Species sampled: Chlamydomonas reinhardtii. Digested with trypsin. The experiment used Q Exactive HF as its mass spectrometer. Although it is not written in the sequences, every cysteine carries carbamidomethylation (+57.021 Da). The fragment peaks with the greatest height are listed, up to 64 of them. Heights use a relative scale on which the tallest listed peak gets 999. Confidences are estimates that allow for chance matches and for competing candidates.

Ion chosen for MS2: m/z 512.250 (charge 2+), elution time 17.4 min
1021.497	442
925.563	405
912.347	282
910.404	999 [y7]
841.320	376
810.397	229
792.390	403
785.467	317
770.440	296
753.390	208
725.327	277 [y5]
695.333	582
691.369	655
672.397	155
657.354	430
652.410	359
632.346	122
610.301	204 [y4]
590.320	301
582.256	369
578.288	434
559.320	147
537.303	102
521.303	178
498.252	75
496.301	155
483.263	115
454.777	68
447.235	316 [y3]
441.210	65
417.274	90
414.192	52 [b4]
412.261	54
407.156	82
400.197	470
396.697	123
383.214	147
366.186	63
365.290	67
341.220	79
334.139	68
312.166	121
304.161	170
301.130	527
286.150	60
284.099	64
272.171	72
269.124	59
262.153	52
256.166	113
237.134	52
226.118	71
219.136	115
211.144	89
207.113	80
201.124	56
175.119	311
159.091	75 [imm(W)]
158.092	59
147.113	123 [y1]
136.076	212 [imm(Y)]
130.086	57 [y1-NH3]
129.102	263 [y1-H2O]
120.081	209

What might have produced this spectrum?
1) LGQDYWNK 0.99

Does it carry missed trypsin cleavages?
No.

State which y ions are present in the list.
y1, y3, y4, y5 and y7.